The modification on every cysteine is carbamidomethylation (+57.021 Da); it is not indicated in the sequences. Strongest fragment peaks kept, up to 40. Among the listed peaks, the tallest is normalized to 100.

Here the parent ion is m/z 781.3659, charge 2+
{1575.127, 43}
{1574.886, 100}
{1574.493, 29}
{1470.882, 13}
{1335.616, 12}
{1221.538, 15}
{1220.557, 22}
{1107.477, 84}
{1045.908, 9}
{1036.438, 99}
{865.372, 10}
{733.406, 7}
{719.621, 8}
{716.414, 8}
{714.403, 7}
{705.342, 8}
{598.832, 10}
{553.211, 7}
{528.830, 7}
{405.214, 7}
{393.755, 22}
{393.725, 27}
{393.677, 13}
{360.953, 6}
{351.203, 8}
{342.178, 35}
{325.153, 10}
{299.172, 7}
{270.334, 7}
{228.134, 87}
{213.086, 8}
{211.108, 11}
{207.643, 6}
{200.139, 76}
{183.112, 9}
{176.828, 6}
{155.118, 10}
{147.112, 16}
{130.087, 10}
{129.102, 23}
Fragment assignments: {"129.102": "y1-H2O", "130.087": "y1-NH3", "147.112": "y1", "200.139": "a2", "211.108": "b2-NH3", "228.134": "b2", "299.172": "internal-NLA", "325.153": "b3-NH3", "342.178": "b3", "705.342": "y6", "865.372": "y7", "1036.438": "y9", "1107.477": "y10", "1220.557": "y11"}
Best candidate: NLNLAGNCSNDELK
Probability: 0.99
Close rivals: n/a
Calculated monoisotopic mass: 1560.7202 Da
Precursor error: -1.9 ppm
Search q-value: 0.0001
Protein match: Cell polarity protein (A0A3Q0KRM4)
Residues: 826-839
Organism: Schistosoma mansoni
Residues the ladder does not order: N1-L2, G6-N7, S9-L13

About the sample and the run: Material from Schistosoma mansoni was analysed. Conditions of this sample: material: esophageal fragment; time: adult, 45 days after mouse infection. Protein cleavage by trypsin.